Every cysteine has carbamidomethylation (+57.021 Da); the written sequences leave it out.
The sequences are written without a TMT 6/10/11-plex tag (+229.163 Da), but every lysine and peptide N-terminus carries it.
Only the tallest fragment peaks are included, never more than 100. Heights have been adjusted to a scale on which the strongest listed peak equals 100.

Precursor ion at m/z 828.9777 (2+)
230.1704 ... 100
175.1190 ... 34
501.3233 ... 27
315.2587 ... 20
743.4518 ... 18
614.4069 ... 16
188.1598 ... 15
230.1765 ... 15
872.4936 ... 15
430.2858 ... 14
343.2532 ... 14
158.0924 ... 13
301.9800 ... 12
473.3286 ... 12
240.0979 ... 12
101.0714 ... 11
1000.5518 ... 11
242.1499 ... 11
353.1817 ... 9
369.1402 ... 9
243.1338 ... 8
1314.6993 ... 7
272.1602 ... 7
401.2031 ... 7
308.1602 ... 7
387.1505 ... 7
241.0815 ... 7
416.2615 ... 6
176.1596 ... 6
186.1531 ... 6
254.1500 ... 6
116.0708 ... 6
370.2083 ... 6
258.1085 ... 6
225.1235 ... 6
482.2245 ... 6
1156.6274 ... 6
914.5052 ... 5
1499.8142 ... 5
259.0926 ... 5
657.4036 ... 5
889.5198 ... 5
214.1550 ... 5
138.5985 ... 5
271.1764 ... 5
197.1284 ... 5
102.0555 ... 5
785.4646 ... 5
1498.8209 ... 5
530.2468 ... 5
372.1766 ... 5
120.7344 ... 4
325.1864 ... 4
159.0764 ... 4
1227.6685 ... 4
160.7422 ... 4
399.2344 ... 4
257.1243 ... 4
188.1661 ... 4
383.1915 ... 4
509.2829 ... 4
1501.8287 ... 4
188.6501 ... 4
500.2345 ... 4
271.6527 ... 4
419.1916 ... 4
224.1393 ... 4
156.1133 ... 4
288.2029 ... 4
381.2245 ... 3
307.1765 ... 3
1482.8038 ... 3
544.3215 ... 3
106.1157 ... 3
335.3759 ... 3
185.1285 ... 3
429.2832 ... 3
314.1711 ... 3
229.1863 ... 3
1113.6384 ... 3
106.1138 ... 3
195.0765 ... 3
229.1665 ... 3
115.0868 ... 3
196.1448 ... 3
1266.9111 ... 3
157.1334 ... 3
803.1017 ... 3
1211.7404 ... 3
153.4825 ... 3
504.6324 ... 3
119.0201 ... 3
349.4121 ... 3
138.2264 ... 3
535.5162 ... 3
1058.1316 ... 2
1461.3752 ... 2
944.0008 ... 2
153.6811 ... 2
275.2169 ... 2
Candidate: ISALEEQLQQIR 0.99
Molecular formula: C69[13C]4H126N19[15N]O23
Explained intensity: 58%
Cleavages seen: 11 of 11
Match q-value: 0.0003
From protein: Keratin, type I cytoskeletal 10 (KRT10, P13645)
Species: Homo sapiens
Precursor neutral mass: 1655.941 Da
Stretches of unproven order: none
Explained peaks:
101.0714: imm. Q
102.0555: imm. E
158.0924: y1-NH3
175.1190: y1
230.1704: tag ion
254.1500: internal SAL-H2O
271.1764: y2-NH3
272.1602: internal SAL
288.2029: y2
314.1711: internal ALE
315.2587: a1
343.2532: b1
369.1402: internal EEQ-H2O
370.2083: internal QLQ
372.1766: internal LEE
387.1505: internal EEQ
399.2344: y3-NH3
401.2031: internal SALE
416.2615: y3
430.2858: b2
473.3286: a3
500.2345: internal LEEQ
501.3233: b3
544.3215: y4
614.4069: b4
657.4036: y5
743.4518: b5
785.4646: y6
872.4936: b6
914.5052: y7
1000.5518: b7
1113.6384: b8
1156.6274: y9
1227.6685: y10
1314.6993: y11

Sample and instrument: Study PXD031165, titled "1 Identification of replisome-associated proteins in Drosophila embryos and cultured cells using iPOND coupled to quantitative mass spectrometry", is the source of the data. The sample was sourced from Drosophila melanogaster. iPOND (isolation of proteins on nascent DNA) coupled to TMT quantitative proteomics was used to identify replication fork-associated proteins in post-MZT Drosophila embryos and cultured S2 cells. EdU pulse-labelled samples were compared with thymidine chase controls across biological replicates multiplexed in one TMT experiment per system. Recorded for this sample: material: whole embryos; time: 3-5 h after egg laying (post-MZT); extract: iPOND streptavidin pull-down of EdU-labelled nascent chromatin; multiplexed conditions: EdU pulse and thymidine chase replicates. Digestion of the proteins employed trypsin. Fragmentation was done with HCD.